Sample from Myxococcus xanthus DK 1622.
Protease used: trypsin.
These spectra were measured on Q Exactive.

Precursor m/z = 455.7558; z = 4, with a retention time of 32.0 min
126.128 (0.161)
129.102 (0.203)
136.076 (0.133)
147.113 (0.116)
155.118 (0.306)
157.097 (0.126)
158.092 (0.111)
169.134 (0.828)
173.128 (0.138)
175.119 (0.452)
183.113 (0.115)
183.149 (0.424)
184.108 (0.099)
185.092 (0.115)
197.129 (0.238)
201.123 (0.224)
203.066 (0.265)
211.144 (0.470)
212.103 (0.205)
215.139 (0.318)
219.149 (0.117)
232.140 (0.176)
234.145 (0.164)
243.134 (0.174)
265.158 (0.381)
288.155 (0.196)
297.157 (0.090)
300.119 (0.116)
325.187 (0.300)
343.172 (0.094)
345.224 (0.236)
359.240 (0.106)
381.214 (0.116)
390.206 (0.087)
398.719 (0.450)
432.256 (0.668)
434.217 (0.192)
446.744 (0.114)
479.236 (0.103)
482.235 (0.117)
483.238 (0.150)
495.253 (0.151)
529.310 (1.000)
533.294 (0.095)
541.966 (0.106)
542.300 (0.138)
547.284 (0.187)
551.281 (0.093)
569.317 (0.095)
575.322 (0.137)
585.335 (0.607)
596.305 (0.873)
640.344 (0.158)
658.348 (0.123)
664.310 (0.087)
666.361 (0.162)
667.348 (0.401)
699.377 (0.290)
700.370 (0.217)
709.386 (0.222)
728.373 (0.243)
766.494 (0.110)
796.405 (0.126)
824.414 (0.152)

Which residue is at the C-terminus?
That is arginine (R).

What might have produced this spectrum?
PVTLRPAKPSDEPSLGR [very strong]

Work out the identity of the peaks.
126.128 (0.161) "?"
129.102 (0.203) "?"
136.076 (0.133) "?"
147.113 (0.116) "?"
155.118 (0.306) "?"
157.097 (0.126) "?"
158.092 (0.111) "y(1)-NH3"
169.134 (0.828) "a(2)"
173.128 (0.138) "?"
175.119 (0.452) "y(1)"
183.113 (0.115) "?"
183.149 (0.424) "?"
184.108 (0.099) "?"
185.092 (0.115) "?"
197.129 (0.238) "b(2)"
201.123 (0.224) "?"
203.066 (0.265) "?"
211.144 (0.470) "?"
212.103 (0.205) "?"
215.139 (0.318) "?"
219.149 (0.117) "?"
232.140 (0.176) "y(2)"
234.145 (0.164) "?"
243.134 (0.174) "?"
265.158 (0.381) "y(5)^2"
288.155 (0.196) "?"
297.157 (0.090) "?"
300.119 (0.116) "int. PSD"
325.187 (0.300) "?"
343.172 (0.094) "?"
345.224 (0.236) "y(3)"
359.240 (0.106) "?"
381.214 (0.116) "?"
390.206 (0.087) "?"
398.719 (0.450) "?"
432.256 (0.668) "y(4)"
434.217 (0.192) "?"
446.744 (0.114) "?"
479.236 (0.103) "y(9)^2"
482.235 (0.117) "?"
483.238 (0.150) "?"
495.253 (0.151) "?"
529.310 (1.000) "y(5)"
533.294 (0.095) "?"
541.966 (0.106) "y(15)^3"
542.300 (0.138) "y(15)^3 iso1"
547.284 (0.187) "?"
551.281 (0.093) "?"
569.317 (0.095) "?"
575.322 (0.137) "?"
585.335 (0.607) "?"
596.305 (0.873) "int. PAKPSD"
640.344 (0.158) "y(6)-H2O"
658.348 (0.123) "y(6)"
664.310 (0.087) "?"
666.361 (0.162) "?"
667.348 (0.401) "?"
699.377 (0.290) "?"
700.370 (0.217) "?"
709.386 (0.222) "?"
728.373 (0.243) "?"
766.494 (0.110) "?"
796.405 (0.126) "?"
824.414 (0.152) "?"

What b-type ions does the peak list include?
b2.

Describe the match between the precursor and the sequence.
Compared with the calculated m/z (455.7561), the error amounts to -0.6 ppm.

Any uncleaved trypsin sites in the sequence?
The peptide contains none.

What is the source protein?
Acetyltransferase, GNAT family (MXAN_2367, Q1D9T6), residues 2 to 18.